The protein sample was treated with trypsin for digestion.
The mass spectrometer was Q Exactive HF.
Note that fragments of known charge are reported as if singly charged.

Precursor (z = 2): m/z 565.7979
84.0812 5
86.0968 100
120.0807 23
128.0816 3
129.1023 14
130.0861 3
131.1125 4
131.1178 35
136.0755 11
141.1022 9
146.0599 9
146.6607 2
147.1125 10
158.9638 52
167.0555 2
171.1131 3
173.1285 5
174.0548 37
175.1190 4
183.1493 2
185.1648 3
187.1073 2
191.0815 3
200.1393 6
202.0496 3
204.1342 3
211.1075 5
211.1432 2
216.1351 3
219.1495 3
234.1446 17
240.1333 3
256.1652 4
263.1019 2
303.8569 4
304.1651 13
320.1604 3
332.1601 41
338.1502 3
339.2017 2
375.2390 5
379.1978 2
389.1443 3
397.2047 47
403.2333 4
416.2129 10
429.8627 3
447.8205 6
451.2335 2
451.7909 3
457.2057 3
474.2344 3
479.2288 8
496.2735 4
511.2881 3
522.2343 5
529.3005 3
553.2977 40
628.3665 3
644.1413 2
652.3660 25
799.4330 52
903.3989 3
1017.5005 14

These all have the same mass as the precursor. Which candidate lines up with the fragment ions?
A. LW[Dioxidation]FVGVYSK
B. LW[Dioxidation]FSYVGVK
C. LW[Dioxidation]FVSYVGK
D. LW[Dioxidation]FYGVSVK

The answer is A. Matched fragment ions of the b and y series: 10 for A, 6 for B, 8 for C and 6 for D.

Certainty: 90%
Annotated peaks:
- 84.0812: imm K-NH3
- 86.0968: imm L/I
- 120.0807: imm F
- 129.1023: y1-H2O
- 130.0861: y1-NH3
- 136.0755: imm Y
- 147.1125: y1
- 216.1351: y2-H2O
- 234.1446: y2
- 256.1652: internal-VGV
- 304.1651: a2
- 320.1604: internal-GVY
- 332.1601: b2
- 379.1978: y3-H2O
- 397.2047: y3
- 403.2333: internal-FVGV
- 451.2335: a3
- 479.2288: b3
- 496.2735: y4
- 522.2343: internal-W[Dioxidation]FVG
- 553.2977: y5
- 652.3660: y6
- 799.4330: y7
- 1017.5005: y8